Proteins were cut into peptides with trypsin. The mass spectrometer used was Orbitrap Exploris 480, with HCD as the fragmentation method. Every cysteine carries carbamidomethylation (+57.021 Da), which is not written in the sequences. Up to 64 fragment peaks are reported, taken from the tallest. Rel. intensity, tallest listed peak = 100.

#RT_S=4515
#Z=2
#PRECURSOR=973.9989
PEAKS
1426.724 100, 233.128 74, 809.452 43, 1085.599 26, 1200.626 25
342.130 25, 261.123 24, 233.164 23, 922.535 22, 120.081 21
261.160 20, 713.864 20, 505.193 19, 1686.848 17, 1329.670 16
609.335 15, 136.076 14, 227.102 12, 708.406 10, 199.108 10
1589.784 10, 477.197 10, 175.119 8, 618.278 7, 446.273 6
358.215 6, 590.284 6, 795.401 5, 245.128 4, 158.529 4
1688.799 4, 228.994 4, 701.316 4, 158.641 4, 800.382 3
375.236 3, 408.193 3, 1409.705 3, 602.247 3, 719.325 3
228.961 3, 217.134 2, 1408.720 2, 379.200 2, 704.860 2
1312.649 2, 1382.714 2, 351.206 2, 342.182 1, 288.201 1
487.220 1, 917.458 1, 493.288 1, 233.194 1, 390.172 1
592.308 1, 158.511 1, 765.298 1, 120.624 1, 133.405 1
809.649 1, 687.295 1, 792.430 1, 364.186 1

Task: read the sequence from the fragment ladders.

Precursor record: m/z 973.9989 | charge 2+ | neutral mass 1945.983 Da.

y ions: C-terminus first, starting mass water plus a proton (19.018):
y1 175.119: +156.101 = R
y2 288.201: +113.082 = L/I
y3 375.236: +87.035 = S
y4 446.273: +71.037 = A
y5 609.335: +163.062 = Y
y6 708.406: +99.071 = V
y7 809.452: +101.046 = T
y8 922.535: +113.083 = L/I
y9 1085.599: +163.064 = Y
y10 1200.626: +115.027 = D
y11 1329.670: +129.044 = E
y12 1426.724: +97.054 = P
y13 1589.784: +163.060 = Y
y14 1686.848: +97.064 = P
From the last y ion up to MH+: 260.14 = a gap consistent with F + L/I

Starting from a proton (1.007), the b series reads from the N-terminus:
b2 261.160: +260.153 = a gap consistent with F + L/I
b3 358.215: +97.055 = P

Together the steps give <260.153>PYPEDYLTVYASLR, with each open stretch written as its mass. L stands for leucine or isoleucine, which have the same mass.

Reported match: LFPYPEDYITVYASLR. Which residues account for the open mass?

260.153: LF, 260.152 by calculation
Total: 1945.983 Da calculated, 1945.983 Da from the precursor.

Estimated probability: 99%
Fragment ions: {"y1": 175.12, "y2": 288.20, "y3": 375.24, "y4": 446.27, "y5": 609.34, "y6": 708.41, "y7": 809.45, "y8": 922.54, "y9": 1085.60, "y10": 1200.63, "y11": 1329.67, "y12": 1426.72, "y12^2": 713.86, "y13": 1589.78, "y13^2": 795.40, "y14": 1686.85, "y15^2": 917.46, "b2": 261.16, "b3": 358.22, "y5-17": 592.31, "y7-17": 792.43, "y11-17": 1312.65, "y12-18": 1408.72, "y12-17": 1409.71, "y12-18^2": 704.86, "a2": 233.16, "internal PE-28": 199.11, "internal FP-28": 217.13, "internal PE": 227.10, "internal PY-28": 233.13, "internal FP": 245.13, "internal PY": 261.12, "internal PED": 342.13, "internal TVY": 364.19, "internal FPY": 408.19, "internal PYPE": 487.22, "internal YPED": 505.19, "internal PYPED": 602.25, "internal PEDYI": 618.28, "internal PEDYIT": 719.33, "imm. F": 120.08, "imm. Y": 136.08}